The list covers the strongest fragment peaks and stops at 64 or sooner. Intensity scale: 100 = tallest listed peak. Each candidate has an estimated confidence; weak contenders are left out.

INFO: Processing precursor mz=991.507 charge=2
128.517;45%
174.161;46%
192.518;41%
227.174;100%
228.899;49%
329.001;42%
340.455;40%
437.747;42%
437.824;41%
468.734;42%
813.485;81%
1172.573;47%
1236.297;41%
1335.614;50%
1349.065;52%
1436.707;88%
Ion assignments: {"227.174": "b_2", "813.485": "y_8", "1172.573": "y_11", "1436.707": "y_13"}
Possible peptides:
- IIVGYTYDDEPVTAGQLK: 0.60
Precursor neutral mass: 1980.999 Da

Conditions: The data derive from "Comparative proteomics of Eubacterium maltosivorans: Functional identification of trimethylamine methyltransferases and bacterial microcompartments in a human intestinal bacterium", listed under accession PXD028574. The sample under study is from Eubacterium maltosivorans. Cleavage enzyme: trypsin. Mass spectrometer Orbitrap Exploris 480, fragmentation HCD.